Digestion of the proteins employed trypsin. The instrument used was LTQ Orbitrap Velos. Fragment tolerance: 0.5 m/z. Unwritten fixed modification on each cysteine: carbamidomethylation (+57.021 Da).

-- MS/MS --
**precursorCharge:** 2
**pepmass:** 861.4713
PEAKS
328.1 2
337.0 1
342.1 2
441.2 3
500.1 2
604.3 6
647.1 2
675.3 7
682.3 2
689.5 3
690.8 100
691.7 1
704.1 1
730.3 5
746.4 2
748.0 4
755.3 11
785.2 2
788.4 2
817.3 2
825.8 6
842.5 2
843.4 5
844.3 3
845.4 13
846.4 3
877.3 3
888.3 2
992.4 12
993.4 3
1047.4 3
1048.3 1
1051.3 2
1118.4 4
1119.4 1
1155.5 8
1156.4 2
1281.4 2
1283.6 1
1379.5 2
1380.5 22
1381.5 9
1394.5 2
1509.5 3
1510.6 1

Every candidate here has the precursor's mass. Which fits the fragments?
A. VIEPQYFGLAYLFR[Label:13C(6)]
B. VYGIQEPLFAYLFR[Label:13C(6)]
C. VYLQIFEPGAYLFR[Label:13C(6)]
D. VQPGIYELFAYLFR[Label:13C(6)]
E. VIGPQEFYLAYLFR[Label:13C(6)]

Which one? A, VIEPQYFGLAYLFR[Label:13C(6)].

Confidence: confident
Interpreted peaks: y2 +FR[Label:13C(6)] = 328.1, y3 +L = 441.2, y4 +Y = 604.3, y5 +A = 675.3, y6 +L = 788.4, y7 +G = 845.4, y8 +F = 992.4, y9 +Y = 1155.5, y11 +PQ = 1380.5, y11(2+) = 690.8, y12 +E = 1509.5, y12(2+) = 755.3, b3 +VIE = 342.1, b6 +PQY = 730.3, b7 +F = 877.3, b9 +GL = 1047.4, b10 +A = 1118.4, b11 +Y = 1281.4, y12-H2O(2+) = 746.4, y7 M+1 = 846.4, y8 M+1 = 993.4, b9 M+1 = 1048.3, b10 M+1 = 1119.4, y9 M+1 = 1156.4, y11 M+1 = 1381.5, y12 M+1 = 1510.6